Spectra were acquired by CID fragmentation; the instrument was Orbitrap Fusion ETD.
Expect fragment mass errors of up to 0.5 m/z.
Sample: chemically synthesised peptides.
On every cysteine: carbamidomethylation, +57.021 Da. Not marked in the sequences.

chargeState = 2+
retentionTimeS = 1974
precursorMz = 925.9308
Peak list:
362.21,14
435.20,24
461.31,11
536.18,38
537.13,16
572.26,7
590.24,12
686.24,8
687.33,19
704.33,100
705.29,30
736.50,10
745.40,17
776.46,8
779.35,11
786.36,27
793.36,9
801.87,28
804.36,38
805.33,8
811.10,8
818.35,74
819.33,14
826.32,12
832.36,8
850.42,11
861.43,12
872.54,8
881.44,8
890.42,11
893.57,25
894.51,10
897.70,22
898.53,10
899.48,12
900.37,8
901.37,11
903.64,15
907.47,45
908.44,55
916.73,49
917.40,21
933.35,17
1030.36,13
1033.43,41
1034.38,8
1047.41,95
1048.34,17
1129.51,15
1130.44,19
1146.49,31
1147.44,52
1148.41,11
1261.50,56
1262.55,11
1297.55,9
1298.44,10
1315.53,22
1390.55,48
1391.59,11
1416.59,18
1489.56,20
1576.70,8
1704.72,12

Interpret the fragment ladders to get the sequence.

In neutral form, the 2+ precursor at m/z 925.9308 has a mass of 1849.847 Da.

Reading the y ions from the C-terminus, with water plus a proton (19.018) as the start:
y ion 435.20: +416.18 = residues not identified by this step
y ion 536.18: +100.98 = T
y ion 704.33: +168.15 = a mass that would fit A + P
y ion 818.35: +114.02 = N
y ion 933.35: +115.00 = D
y ion 1047.41: +114.06 = N
y ion 1146.49: +99.08 = V
y ion 1261.50: +115.01 = D
y ion 1390.55: +129.05 = E
y ion 1489.56: +99.01 = V
Beyond the last y ion, up to the whole peptide (MH+): 361.29 = residues not identified by this step

The b series is read from the N-terminus and starts from a proton (1.007):
b ion 362.21: +361.20 = residues not identified by this step
b ion 461.31: +99.10 = V
b ion 590.24: +128.93 = E
b ion 804.36: +214.12 = a mass that would fit D + V, or L/I + T
b ion 1033.43: +229.07 = a mass that would fit D + N, or K/Q + T
b ion 1147.44: +114.01 = N
b ion 1315.53: +168.09 = a mass that would fit A + P
b ion 1416.59: +101.06 = T
b ion 1576.70: +160.11 = C(+57.02)
b ion 1704.72: +128.02 = K/Q
Delta (MH+ - H2O - last b): 128.12 = K/Q

The steps fix [361.20]VEDVNDN[168.09]TC(K/Q)(K/Q), where a mass stands for residues that they leave open.

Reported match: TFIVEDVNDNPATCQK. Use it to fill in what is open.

Gap 361.20 -> TFI (361.200)
Gap 168.09 -> PA (168.090)
Peptide mass: 1849.852 Da (calculated).

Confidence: very high
Peak annotations:
ion	m/z
y3 +CQK	435.20
y4 +T	536.18
y6 +PA	704.33
y7 +N	818.35
y8 +D	933.35
y9 +N	1047.41
y10 +V	1146.49
y11 +D	1261.50
y12 +E	1390.55
y13 +V	1489.56
y13^2	745.40
y14^2 +I	801.87
b3 +TFI	362.21
b4 +V	461.31
b5 +E	590.24
b7 +DV	804.36
b9 +ND	1033.43
b10 +N	1147.44
b12 +PA	1315.53
b13 +T	1416.59
b14 +C	1576.70
b15 +Q	1704.72
y6-H2O	686.24
y9-NH3	1030.36
b5-H2O	572.26
b6-H2O	687.33
b7-H2O	786.36
b8-NH3	901.37
b10-H2O	1129.51
b10-NH3	1130.44
b12-H2O	1297.55
b12-NH3	1298.44
a7	776.46
a8	890.42
precursor-H2O^2	916.73
y4+i	537.13
b7+i	805.33
y7+i	819.33
b9+i	1034.38
y9+i	1048.34
b10+i	1148.41
y11+i	1262.55
y12+i	1391.59